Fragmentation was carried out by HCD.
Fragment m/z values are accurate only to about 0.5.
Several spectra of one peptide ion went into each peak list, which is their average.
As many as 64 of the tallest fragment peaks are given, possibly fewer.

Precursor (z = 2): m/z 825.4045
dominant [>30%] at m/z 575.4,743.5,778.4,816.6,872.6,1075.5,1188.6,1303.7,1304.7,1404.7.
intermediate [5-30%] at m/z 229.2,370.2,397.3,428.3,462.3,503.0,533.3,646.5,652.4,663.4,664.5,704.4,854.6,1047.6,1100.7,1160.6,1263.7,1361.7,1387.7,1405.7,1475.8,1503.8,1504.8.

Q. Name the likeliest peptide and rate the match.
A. DDRYLDEPALDTVK
Est. probability: 0.99

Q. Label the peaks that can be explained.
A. [(229.2, "y2-17"), (370.2, "b3-17"), (462.3, "y4"), (503.0, "b8^2+"), (533.3, "b4-17"), (575.4, "y5"), (646.5, "y6"), (652.4, "b11^2+"), (663.4, "b5"), (664.5, "b5 isotope"), (743.5, "y7"), (778.4, "b6"), (816.6, "precursor-18^2+"), (854.6, "y8-18"), (872.6, "y8"), (1047.6, "a9"), (1075.5, "b9"), (1100.7, "y10"), (1160.6, "a10"), (1188.6, "b10"), (1263.7, "y11"), (1303.7, "b11"), (1304.7, "b11 isotope"), (1387.7, "b12-17"), (1404.7, "b12"), (1405.7, "b12 isotope"), (1475.8, "a13"), (1503.8, "b13"), (1504.8, "b13 isotope")]

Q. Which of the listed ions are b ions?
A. b5, b6, b8, b9, b10, b11, b12 and b13.